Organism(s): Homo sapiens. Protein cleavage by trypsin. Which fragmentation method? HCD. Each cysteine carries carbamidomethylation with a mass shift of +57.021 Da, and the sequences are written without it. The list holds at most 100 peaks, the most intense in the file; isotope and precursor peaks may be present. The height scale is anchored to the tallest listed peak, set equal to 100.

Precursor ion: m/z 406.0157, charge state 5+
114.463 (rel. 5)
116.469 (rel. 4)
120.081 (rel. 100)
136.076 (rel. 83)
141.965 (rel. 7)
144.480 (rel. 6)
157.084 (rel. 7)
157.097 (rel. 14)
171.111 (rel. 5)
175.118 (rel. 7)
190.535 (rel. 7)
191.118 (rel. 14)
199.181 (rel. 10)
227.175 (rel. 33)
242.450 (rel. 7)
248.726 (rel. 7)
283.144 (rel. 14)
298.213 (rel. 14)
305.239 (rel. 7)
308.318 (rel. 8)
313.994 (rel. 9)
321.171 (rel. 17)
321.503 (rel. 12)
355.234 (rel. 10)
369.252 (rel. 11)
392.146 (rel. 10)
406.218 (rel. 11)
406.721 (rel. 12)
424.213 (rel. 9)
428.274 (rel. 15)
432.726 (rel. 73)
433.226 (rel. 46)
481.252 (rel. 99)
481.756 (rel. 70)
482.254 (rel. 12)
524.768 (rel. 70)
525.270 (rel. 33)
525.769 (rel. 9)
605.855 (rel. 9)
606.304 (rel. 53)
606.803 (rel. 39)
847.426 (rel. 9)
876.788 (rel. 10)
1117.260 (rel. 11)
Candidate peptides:
1. LLAAVEAFYSPPSHDRPR - high
Precursor mass error: -0.5 ppm | Protein match: Calcium homeostasis endoplasmic reticulum protein (CHERP, Q8IWX8) | Organism: Homo sapiens | Residues whose order the peaks leave open: V5-F8, P12-D15, R16-P17
Assignments: y1 175.118, y3 428.274, y7++ 432.726, y8++ 481.252, y8+++ 321.171, y9++ 524.768, y10++ 606.304, b2 227.175, b3 298.213, b4 369.252, y7-NH3 847.426, y7-NH3++ 424.213, a2 199.181, int. AV 171.111, int. LAAV 355.234, imm F 120.081, imm Y 136.076, y8+++ M+1 321.503, y7++ M+1 433.226, y8++ M+1 481.756, y8++ M+2 482.254, y9++ M+1 525.270, y9++ M+2 525.769, y10++ M+1 606.803